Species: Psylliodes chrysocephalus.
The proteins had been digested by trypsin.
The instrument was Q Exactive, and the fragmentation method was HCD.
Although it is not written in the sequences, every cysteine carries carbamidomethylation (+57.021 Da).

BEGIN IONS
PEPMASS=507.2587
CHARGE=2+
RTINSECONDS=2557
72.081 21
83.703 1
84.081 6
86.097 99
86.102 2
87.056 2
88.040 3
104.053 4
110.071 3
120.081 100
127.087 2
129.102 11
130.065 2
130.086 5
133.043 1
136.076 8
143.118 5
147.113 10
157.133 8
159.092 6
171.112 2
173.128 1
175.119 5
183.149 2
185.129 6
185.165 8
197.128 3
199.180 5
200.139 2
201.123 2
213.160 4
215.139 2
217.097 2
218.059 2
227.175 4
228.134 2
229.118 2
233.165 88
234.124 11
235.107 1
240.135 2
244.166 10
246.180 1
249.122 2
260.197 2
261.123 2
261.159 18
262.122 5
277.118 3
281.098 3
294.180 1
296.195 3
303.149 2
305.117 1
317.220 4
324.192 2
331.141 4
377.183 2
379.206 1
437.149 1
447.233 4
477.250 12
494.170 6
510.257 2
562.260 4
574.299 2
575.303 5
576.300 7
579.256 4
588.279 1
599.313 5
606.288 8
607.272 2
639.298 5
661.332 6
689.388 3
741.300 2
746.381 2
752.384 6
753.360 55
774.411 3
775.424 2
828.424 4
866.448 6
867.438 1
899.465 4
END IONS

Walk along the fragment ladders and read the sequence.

The uncharged mass of the precursor at m/z 507.2587 (2+) is 1012.503 Da.

From a start of water plus a proton (19.018), the y ions read from the C-terminal end:
y1 147.113: +128.095 = K
y2 260.197: +113.084 = L/I
y3 317.220: +57.023 = G
y4 477.250: +160.030 = C(+57.02)
y5 606.288: +129.038 = E
y6 753.360: +147.072 = F
y7 866.448: +113.088 = L/I
Beyond the last y ion, up to the whole peptide (MH+): 147.06 = F

The peptide FIFECGIK is the match, with a theoretical mass of 1012.505 Da. The steps do not tell L from I, so the letters chosen there are not shown by the ladders.

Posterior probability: 0.99
Annotated peaks:
ion	m/z
F immonium	120.081
L/I immonium	86.097
a2	233.165
y6	753.360
b2	261.159
y4	477.250
y1-H2O	129.102
y1	147.113
y5	606.288
internal-FECG	494.170
K-NH3 immonium	84.081
y7	866.448
y1-NH3	130.086
internal-GI-CO	143.118
internal-CGI	331.141
y3	317.220
internal-FE	277.118
y2	260.197
y6^2	377.183
internal-FE-CO	249.122
internal-CG	218.059
internal-GI	171.112
y5-H2O	588.279
C(cam) immonium	133.043
internal-FEC	437.149
Probable co-eluting peptide: AKDANVFIVDWNK, charge 3, m/z 507.27; its peaks: b2 200.139, y3 447.233, y4 562.260, b6 599.313, y5 661.332, b7 746.381, y6 774.411